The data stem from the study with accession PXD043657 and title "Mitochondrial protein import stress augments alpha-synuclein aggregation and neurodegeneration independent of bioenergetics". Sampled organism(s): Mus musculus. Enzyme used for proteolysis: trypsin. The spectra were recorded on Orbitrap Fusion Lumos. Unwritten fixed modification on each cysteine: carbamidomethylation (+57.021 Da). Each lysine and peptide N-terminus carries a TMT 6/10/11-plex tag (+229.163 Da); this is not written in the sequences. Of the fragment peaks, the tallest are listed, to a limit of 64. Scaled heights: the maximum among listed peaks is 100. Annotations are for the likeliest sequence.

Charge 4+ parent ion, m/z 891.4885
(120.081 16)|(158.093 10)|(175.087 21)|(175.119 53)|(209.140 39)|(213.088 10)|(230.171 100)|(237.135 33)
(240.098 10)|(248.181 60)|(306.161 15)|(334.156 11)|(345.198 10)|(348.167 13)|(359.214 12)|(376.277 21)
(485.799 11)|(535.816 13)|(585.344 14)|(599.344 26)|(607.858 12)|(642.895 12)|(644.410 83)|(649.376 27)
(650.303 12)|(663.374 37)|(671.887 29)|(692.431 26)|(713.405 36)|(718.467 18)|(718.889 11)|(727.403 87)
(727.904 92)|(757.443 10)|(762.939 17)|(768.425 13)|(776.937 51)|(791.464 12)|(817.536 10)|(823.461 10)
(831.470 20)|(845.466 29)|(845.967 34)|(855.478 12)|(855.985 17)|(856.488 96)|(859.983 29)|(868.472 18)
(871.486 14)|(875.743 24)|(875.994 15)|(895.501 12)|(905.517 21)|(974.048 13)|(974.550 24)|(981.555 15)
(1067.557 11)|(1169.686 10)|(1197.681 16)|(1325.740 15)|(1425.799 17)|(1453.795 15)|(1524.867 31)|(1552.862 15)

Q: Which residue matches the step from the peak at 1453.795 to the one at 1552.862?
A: The spacing of 99.067 matches valine (V), whose residue mass is 99.068.

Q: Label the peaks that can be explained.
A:
175.119,y1 +R
644.410,y6
856.488,y8 +PD
642.895,y10^2 +AK
692.431,y11^2 +V
823.461,y13^2 +M[Oxidation]D
359.214,b1 +E
757.443,b4 +LRE
1197.681,b8
599.344,b8^2
1325.740,b9 +Q
663.374,b9^2
1453.795,b10 +Q
727.403,b10^2
1552.862,b11 +V
776.937,b11^2
845.466,b12^2 +H
158.093,y1-NH3
791.464,y13-CH4SO^2
868.472,b5-NH3
981.555,b6-NH3
718.889,b10-NH3^2
768.425,b11-NH3^2
1425.799,a10
1524.867,a11
209.140,int VH-CO
213.088,int PD
237.135,int VH
230.171,cleaved tag
727.904,b10^2 13C
845.967,b12^2 13C

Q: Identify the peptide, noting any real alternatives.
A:
* ELREQLAQQQVHVEM[Oxidation]DVAKPDLTAALR (prob. 90%)
Apparently also in the isolation window: DSAM[Oxidation]IDDTVVIPSHQVSALAK [z=3] - y1 376.277, b4 650.303, y5 718.467, y6 817.536, y9 1169.686